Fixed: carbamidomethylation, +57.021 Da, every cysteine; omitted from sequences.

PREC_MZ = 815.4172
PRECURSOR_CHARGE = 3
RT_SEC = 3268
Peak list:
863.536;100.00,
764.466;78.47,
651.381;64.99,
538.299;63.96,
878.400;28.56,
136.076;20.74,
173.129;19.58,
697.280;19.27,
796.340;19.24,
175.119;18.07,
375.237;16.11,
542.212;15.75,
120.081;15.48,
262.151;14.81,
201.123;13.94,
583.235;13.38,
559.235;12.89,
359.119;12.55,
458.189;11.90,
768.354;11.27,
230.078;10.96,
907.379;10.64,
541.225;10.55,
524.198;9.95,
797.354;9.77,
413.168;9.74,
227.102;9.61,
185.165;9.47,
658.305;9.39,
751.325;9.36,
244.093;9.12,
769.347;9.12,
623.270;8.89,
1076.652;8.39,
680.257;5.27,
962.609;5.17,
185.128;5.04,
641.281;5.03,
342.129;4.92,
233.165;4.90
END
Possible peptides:
1. TVDNEVQPSGPEDNVVIIYLSR | 0.99
PTMs: none
Molecular formula: C106H170N28O38
Error: +2.7 ppm
From protein: Immunoglobulin superfamily containing leucine-rich repeat protein (ISLR, O14498)
Position in protein: 371-392
Organism: Homo sapiens
Neutral mass: 2443.230 Da
Explained peaks: 136.076 (Y immonium), 173.129 (a2), 175.119 (y1), 201.123 (b2), 227.102 (int. PE), 230.078 (int. DN), 244.093 (int. NE), 262.151 (y2), 342.129 (int. PED), 359.119 (int. DNE), 375.237 (y3), 413.168 (b4-17), 458.189 (int. VDNE), 538.299 (y4), 541.225 (b5-18), 542.212 (b5-17), 559.235 (b5), 583.235 (int. PSGPED), 641.281 (b6-17), 651.381 (y5), 658.305 (b6), 764.466 (y6), 768.354 (b7-18), 863.536 (y7), 962.609 (y8), 1076.652 (y9)

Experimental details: Taxon: Homo sapiens. Fragmentation type: HCD.